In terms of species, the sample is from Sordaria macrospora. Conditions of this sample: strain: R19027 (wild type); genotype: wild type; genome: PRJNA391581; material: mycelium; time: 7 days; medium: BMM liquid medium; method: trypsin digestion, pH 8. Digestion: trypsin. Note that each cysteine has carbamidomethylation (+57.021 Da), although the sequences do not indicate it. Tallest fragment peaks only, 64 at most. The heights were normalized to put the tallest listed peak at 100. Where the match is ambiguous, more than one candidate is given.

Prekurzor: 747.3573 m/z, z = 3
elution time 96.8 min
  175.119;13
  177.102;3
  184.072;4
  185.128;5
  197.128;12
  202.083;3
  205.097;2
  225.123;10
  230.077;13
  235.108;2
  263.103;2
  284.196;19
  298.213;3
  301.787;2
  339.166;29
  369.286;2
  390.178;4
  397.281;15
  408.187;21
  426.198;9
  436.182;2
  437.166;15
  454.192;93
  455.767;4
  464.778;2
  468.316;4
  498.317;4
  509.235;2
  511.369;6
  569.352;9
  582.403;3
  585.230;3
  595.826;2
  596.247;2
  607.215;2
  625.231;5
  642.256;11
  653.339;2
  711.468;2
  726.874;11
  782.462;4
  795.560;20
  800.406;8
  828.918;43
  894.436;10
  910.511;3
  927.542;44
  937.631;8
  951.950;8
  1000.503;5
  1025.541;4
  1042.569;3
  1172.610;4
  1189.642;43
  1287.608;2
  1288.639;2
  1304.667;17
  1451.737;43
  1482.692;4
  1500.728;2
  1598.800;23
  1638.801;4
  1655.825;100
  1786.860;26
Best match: [-17.0265]-QLNDMGFFDFDQNVAALRR
Chance of being right: 0.99
Molecular formula: C99H146N28O30S; Monoisotopic mass: 2239.0480 Da; Error: +0.9 ppm; Bonds covered: 11 of 18; Source protein: Deubiquitination-protection protein dph1 (SMACR_00410, A0A8S8ZWH7); Protein positions: 403-421; Protein's organism: Sordaria macrospora; Observed mass: 2239.050 Da; Order not fixed by the main ion series: Q1-L2, Q12-R18
Labelled peaks:
y1: 175.12
y8: 927.54
y9: 1042.57
y10: 1189.64
y11: 1304.67
y12: 1451.74
y13: 1598.80
y14: 1655.83
y15: 1786.86
b2: 225.12
b3: 339.17
b4: 454.19
b5: 585.23
b6: 642.26
y4-NH3: 498.32
y5-NH3: 569.35
y7-NH3: 782.46
y8-NH3²⁺: 455.77
y9-NH3: 1025.54
y10-NH3: 1172.61
y14-NH3: 1638.80
b4-H2O: 436.18
b4-NH3: 437.17
b6-NH3: 625.23
a2: 197.13
a4: 426.20
internal GF-CO: 177.10
internal AL: 185.13
internal ND-CO: 202.08
internal GF: 205.10
internal ND: 230.08
internal FD-CO: 235.11
internal FD: 263.10